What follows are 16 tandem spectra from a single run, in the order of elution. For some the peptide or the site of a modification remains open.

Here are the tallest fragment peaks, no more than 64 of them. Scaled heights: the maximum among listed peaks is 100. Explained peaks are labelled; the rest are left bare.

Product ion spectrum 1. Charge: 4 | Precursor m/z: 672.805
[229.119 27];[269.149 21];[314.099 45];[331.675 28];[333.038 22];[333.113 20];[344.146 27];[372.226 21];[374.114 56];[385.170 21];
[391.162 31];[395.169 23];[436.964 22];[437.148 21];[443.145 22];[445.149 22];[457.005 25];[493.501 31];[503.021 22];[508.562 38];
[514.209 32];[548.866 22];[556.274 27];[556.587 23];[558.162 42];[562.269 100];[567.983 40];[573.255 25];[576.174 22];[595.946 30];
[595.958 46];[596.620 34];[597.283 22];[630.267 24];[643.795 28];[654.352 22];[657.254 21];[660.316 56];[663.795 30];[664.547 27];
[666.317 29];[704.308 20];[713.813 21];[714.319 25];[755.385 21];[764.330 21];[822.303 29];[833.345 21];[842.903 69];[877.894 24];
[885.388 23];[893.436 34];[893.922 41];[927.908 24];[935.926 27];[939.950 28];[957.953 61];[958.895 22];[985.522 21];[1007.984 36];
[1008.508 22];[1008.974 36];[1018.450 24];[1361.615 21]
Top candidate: no confident match

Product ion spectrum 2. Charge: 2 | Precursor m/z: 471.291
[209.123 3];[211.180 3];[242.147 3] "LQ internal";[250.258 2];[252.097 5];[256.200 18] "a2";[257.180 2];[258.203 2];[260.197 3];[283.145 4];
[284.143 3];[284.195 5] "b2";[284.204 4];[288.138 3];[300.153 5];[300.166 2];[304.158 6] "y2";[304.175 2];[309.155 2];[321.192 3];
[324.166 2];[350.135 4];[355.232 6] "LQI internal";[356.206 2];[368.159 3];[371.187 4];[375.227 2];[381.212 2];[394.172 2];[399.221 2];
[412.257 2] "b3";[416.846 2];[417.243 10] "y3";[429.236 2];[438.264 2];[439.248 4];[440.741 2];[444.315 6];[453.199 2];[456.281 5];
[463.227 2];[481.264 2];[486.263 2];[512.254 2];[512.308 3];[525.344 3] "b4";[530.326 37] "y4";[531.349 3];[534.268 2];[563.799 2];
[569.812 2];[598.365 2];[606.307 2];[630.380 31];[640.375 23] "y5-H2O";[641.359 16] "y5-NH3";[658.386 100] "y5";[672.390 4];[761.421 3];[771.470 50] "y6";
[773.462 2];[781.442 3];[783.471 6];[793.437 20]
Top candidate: (cam)-LLQIIER (85%)
Molecular formula: C42H76N12O12 | Residues whose order the peaks leave open: E6-R7

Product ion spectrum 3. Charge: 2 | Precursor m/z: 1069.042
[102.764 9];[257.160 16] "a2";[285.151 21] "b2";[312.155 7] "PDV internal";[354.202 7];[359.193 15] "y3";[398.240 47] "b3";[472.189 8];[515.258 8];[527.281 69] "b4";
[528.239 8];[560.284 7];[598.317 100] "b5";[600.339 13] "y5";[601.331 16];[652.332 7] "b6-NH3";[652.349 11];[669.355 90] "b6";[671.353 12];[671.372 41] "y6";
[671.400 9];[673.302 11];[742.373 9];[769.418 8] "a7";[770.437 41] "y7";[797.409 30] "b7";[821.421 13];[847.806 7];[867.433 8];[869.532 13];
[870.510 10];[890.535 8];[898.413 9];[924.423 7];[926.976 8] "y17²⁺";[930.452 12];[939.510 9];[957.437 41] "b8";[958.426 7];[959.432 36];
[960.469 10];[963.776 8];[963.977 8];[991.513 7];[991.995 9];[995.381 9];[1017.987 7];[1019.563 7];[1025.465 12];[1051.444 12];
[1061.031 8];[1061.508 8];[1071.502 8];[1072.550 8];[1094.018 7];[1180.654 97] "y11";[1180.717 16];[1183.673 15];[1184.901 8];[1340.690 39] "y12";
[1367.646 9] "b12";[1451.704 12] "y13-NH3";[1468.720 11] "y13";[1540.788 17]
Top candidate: (cam)-VQIEAAQC(cam)PDVVVAQIDPK (75%)

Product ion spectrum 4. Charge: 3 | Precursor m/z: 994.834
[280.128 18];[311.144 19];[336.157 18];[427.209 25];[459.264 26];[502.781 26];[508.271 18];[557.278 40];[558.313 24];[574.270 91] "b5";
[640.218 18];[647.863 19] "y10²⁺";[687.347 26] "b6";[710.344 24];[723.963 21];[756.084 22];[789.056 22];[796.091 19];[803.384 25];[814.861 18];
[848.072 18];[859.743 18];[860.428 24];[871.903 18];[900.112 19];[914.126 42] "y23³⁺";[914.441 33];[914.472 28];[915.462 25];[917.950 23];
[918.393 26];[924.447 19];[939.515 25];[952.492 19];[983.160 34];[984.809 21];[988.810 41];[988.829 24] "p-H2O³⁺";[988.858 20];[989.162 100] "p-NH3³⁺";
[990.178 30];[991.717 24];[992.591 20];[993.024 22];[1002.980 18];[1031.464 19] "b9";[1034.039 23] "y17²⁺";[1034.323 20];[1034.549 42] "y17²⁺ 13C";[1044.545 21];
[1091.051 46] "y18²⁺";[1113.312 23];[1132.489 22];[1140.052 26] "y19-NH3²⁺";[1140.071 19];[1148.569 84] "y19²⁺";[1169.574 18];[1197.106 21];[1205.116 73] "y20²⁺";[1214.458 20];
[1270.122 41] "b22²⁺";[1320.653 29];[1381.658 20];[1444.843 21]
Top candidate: ELTTEIDNN(deam)IEQISSYKSEITELRR (50%); or ELTTEIDNNIEQ(deam)ISSYKSEITELRR (25%)
The doubt is over which residue is modified.

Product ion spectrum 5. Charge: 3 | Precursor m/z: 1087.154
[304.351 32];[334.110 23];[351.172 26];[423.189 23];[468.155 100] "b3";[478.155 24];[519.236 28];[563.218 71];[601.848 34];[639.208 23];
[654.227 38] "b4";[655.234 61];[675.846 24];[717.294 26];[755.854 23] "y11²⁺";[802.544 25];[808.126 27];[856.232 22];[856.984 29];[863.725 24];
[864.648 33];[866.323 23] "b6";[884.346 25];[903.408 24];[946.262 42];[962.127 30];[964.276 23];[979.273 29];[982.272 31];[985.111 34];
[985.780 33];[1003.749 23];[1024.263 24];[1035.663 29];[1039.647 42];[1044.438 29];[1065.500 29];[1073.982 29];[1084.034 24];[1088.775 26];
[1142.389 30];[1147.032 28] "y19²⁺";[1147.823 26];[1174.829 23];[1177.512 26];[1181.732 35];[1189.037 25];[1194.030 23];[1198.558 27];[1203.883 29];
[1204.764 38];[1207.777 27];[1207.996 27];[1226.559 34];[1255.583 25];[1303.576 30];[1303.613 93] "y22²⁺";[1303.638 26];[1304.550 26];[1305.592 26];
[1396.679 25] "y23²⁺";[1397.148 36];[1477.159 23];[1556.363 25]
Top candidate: (cam)-YSC(cam)WPDTPANTTANISC(cam)PWYLPWHHK (35%)

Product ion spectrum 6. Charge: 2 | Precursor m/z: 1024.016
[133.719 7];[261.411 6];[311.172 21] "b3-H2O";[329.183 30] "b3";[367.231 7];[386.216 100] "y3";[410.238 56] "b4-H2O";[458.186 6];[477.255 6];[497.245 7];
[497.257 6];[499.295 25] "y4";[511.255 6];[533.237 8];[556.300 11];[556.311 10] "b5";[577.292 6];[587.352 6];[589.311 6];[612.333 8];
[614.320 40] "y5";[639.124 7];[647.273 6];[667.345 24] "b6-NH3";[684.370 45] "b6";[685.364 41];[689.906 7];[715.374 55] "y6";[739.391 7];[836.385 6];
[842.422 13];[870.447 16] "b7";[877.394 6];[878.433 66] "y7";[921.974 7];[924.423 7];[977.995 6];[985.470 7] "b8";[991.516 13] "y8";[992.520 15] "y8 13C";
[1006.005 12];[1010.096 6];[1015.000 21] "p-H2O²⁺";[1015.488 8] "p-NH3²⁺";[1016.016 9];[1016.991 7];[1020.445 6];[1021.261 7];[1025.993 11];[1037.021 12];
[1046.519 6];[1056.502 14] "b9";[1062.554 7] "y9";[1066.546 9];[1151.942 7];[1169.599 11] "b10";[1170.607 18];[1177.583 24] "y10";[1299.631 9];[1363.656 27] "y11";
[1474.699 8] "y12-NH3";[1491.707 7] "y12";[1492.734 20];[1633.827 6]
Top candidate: (cam)-GLTVQQWDALYTDLPNR (70%)

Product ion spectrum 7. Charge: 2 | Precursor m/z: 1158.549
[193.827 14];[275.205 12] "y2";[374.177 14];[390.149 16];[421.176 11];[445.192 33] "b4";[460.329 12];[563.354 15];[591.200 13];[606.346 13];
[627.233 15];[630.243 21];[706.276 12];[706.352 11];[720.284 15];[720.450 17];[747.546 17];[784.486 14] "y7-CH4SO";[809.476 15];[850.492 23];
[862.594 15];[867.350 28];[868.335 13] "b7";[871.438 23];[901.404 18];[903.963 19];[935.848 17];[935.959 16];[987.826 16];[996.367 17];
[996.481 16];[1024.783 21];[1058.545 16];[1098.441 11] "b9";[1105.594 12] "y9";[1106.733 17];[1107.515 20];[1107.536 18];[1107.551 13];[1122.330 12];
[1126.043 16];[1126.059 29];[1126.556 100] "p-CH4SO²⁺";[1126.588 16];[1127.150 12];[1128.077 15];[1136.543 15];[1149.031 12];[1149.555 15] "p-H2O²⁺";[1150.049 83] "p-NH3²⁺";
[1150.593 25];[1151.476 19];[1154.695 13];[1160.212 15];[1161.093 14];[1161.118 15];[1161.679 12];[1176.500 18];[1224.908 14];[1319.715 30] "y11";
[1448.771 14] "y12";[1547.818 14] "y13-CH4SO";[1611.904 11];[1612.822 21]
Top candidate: SDLEMQ(deam)YETLQEELM(ox)ALKK (40%); or SDLEMQYETLQEELM(ox)ALKK picked at isotope +1 (15%)
Either deamidation, or the instrument picked a heavier isotope.

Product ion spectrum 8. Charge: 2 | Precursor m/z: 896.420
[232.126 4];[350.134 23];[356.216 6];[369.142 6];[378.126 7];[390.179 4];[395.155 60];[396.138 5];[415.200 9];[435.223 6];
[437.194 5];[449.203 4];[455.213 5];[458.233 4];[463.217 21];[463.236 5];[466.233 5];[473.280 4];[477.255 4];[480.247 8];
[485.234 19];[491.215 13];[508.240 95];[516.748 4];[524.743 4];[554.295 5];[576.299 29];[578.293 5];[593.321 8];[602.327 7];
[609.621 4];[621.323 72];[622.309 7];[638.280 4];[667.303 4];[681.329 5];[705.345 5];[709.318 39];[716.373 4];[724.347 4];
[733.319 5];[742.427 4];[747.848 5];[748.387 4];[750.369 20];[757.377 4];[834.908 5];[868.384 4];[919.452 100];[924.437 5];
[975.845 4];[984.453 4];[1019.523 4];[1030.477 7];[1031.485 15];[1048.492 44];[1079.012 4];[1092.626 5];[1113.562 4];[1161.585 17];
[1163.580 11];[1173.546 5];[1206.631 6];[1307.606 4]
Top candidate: unknown

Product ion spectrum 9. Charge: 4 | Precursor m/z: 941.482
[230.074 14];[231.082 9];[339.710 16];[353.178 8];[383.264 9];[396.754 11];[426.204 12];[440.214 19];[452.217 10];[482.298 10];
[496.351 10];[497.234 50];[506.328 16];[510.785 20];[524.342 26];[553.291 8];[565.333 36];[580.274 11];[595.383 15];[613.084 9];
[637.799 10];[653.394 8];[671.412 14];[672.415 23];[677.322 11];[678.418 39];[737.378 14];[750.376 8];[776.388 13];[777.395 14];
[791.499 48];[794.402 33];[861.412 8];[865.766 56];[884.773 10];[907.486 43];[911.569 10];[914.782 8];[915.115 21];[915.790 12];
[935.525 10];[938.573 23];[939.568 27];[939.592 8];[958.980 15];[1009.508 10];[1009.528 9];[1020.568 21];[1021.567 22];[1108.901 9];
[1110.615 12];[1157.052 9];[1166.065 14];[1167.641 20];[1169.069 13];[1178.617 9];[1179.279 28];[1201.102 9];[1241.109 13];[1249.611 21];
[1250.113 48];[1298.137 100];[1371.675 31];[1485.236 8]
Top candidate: unassigned

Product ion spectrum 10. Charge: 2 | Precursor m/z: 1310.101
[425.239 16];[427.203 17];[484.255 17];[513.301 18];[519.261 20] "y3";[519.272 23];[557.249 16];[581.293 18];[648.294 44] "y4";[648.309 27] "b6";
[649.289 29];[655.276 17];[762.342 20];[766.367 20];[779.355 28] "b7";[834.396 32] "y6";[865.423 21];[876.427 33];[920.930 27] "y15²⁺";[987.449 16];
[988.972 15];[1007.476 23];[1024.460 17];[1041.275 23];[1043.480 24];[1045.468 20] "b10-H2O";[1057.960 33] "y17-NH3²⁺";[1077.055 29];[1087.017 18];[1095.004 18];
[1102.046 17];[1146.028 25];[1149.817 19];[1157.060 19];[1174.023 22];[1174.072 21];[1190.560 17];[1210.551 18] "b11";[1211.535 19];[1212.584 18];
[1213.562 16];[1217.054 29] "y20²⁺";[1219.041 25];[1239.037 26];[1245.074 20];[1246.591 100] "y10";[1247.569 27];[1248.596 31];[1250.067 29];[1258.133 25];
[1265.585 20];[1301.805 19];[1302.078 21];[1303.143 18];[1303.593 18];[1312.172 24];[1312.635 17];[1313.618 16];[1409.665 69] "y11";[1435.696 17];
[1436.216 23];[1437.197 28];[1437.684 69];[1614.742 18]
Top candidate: SVSLTC(cam)MINGFYPSDISVEWE(cam)K (30%); or SVSLTC(cam)MINGFYPSDISVE(cam)WEK (5%)
The doubt is over which residue is modified.

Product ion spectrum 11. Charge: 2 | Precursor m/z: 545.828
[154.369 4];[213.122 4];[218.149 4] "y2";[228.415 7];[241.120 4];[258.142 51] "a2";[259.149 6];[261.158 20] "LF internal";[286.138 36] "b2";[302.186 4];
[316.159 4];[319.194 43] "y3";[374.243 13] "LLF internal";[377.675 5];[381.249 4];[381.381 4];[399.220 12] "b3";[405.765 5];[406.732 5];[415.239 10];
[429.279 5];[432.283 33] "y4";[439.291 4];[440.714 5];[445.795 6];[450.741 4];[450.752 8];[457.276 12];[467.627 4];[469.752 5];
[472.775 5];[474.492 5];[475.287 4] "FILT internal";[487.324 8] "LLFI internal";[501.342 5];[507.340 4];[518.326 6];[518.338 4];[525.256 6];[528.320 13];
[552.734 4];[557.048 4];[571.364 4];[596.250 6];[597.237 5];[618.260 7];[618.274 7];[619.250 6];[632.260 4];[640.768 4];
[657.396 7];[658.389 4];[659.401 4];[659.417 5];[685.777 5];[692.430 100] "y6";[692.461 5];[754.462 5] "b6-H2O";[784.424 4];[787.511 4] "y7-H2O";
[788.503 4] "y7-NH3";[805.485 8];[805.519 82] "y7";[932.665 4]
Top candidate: (cam)-DLLFILTAK (65%)

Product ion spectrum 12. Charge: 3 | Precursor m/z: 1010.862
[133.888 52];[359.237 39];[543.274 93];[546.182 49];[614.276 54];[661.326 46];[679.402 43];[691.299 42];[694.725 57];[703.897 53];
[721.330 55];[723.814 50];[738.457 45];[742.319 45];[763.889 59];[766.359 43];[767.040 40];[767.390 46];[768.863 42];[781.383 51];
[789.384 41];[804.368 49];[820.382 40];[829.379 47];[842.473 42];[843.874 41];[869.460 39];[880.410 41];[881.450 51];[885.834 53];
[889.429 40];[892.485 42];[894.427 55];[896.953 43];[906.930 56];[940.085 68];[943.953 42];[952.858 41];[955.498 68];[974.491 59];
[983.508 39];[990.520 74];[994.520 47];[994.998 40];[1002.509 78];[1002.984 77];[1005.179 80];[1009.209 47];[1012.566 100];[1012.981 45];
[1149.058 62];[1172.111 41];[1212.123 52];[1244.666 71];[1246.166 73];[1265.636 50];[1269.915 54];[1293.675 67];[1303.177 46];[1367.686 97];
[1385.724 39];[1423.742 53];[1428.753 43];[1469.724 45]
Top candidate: unknown

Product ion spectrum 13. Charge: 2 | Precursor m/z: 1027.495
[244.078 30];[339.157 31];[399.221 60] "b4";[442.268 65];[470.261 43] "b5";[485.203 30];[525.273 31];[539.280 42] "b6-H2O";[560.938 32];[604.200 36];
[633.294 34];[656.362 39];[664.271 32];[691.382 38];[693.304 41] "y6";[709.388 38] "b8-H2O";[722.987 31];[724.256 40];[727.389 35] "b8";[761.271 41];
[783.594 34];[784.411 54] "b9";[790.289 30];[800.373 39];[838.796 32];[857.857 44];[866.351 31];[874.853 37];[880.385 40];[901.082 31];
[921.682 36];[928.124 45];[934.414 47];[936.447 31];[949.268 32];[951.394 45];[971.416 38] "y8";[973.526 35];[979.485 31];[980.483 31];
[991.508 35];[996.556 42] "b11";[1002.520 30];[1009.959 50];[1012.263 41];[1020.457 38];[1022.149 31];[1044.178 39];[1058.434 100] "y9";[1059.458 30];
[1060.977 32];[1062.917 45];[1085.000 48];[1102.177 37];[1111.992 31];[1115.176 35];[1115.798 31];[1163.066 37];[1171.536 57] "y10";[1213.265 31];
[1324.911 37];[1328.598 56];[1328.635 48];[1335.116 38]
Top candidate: N(deam)GLLASGIGVISFMQSDMGR (60%)

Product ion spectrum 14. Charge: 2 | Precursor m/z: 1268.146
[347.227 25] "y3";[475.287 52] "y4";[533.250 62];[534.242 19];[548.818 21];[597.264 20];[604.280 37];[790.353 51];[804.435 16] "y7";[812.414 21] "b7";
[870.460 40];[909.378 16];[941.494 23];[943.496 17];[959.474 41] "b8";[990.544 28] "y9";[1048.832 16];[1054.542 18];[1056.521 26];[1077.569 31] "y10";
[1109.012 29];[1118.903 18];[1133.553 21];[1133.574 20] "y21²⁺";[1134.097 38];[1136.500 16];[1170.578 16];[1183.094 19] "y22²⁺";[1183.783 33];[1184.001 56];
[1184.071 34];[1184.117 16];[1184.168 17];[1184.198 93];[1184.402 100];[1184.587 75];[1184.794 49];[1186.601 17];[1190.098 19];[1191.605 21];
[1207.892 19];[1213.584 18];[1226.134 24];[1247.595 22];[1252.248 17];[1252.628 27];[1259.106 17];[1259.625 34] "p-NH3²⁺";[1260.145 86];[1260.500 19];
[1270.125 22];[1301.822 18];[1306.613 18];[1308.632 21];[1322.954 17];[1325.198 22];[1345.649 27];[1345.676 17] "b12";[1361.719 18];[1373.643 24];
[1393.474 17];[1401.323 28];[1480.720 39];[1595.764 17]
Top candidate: (cam)-LVEGLDQFTGEVISSVSELQSLK (40%)

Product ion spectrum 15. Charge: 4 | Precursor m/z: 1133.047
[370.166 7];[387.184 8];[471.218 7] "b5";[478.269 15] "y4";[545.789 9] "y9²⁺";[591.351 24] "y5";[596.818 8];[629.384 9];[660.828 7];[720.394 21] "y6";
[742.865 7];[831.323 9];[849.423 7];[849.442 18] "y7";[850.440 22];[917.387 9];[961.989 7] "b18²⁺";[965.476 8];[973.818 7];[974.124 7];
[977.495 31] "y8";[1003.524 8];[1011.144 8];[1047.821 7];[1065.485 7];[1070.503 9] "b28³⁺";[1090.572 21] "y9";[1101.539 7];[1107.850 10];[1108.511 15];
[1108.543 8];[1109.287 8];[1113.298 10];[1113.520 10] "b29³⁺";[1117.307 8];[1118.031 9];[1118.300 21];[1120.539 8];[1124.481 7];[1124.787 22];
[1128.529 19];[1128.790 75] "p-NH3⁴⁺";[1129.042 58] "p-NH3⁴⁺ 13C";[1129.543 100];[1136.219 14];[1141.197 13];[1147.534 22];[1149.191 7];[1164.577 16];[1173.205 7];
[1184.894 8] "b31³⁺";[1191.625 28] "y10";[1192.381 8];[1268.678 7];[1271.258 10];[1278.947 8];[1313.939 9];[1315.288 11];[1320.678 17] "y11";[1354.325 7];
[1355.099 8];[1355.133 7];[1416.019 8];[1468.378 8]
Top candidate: QGVDADINGLRQVLDNLTMEKSDLEM(diox)QYETLQEELM(ox)ALK (20%); or QGVDADINGLRQVLDNLTM(diox)EKSDLEMQYETLQEELM(ox)ALK (15%)
The doubt is over which residue is modified.

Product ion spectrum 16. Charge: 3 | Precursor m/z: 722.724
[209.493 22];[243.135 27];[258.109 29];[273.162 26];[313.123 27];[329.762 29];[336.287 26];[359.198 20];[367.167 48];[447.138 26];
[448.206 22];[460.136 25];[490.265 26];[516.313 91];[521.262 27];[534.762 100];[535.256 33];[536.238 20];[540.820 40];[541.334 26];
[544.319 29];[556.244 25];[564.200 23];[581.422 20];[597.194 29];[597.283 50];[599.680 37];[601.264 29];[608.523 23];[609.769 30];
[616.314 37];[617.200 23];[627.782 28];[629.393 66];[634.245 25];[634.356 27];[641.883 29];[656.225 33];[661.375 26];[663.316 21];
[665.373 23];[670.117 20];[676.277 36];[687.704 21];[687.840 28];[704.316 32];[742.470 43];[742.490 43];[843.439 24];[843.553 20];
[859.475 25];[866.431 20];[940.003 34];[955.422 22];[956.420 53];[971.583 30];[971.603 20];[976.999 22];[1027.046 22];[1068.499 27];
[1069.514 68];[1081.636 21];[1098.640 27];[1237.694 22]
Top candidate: not identified

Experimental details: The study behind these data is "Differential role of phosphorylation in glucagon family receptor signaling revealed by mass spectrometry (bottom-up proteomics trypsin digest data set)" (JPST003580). Sample source (organism): Homo sapiens. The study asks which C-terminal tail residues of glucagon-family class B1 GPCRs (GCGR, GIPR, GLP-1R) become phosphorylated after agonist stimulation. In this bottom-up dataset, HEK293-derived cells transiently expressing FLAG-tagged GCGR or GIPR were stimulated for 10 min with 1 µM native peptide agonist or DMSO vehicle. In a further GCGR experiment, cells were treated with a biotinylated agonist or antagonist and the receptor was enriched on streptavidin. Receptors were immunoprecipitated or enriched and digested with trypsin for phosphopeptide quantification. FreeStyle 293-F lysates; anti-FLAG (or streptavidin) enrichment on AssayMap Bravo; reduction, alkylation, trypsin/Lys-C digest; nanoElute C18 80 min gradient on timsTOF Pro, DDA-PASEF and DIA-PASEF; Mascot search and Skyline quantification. Sample details: strain: FreeStyle 293-F; material: cells; treatment: vehicle (DMSO); time: 10 min. Digestion protease: trypsin.